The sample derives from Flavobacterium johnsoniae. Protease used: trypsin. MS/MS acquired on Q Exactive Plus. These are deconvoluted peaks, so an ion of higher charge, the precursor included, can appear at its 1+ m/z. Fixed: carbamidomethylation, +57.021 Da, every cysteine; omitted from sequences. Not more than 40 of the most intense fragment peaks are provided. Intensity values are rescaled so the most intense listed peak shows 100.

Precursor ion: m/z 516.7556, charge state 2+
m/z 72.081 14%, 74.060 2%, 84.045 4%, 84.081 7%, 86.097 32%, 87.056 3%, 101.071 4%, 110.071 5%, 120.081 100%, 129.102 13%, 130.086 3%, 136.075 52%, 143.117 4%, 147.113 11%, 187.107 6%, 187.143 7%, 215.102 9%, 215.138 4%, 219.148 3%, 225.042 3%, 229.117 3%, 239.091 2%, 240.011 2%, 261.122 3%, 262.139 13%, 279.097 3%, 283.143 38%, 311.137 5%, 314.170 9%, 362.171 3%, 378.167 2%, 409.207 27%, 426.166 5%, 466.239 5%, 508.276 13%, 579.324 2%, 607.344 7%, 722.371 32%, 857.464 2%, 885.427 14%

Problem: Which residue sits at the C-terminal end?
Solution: K, lysine.

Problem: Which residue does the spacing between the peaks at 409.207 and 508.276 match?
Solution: Gap of 99.069 observed, consistent with residue mass 99.068 for valine (V).

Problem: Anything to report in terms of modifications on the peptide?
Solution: No, nothing to report.

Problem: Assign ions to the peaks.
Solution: 72.08 V immonium | 84.08 K-NH3 immonium | 120.08 F immonium | 129.10 y1-H2O | 130.09 y1-NH3 | 136.08 Y immonium | 147.11 y1 | 187.11 int. DV-CO | 215.10 int. DV | 262.14 y2 | 279.10 int. YD | 283.14 a2 | 311.14 b2 | 314.17 int. DVV | 362.17 int. VFD | 378.17 int. YDV | 409.21 y3 | 426.17 b3 | 508.28 y4 | 607.34 y5 | 722.37 y6 | 885.43 y7

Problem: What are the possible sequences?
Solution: FYDVVFDK (99%)

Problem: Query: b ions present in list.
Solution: b2 and b3.

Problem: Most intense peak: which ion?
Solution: m/z 120.081 is labelled F immonium, which refers to the immonium ion of phenylalanine.

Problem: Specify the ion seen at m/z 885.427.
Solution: m/z: 885.427 | Ion: y7 | Description: the last 7 residues (YDVVFDK), charge 1+

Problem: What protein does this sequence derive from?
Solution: Uncharacterized protein (SAMN05444388_10735, A0A1M5QID9), residues 134 to 141; the same sequence is also encoded elsewhere (other genes: 1).